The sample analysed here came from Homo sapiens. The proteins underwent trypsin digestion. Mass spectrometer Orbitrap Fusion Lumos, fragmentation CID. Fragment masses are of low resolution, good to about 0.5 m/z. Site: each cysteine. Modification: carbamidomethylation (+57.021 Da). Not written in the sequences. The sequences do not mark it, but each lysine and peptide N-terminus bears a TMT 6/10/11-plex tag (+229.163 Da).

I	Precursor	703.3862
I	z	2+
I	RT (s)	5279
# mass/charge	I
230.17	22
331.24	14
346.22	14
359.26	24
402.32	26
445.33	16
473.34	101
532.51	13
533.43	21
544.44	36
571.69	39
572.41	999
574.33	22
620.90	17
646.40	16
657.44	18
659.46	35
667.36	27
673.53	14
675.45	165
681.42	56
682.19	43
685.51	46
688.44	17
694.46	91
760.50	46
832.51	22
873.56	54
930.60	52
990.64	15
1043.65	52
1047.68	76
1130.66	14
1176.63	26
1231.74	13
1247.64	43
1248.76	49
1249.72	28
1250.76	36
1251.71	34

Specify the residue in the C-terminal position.
Arginine (R).

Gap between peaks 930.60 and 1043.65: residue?
They sit 113.05 apart, and that matches leucine or isoleucine (L/I) (residue mass 113.08).

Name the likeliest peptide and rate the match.
EGGTWLGISTR [almost certain, 99%]

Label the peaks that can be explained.
346.22 (y3-NH3); 359.26 (b1); 445.33 (a3); 473.34 (b3); 533.43 (y5); 574.33 (b4); 694.46 (precursor-H2O++); 760.50 (b5); 832.51 (y7); 873.56 (b6); 930.60 (b7); 1043.65 (b8); 1047.68 (y10); 1130.66 (b9); 1231.74 (b10)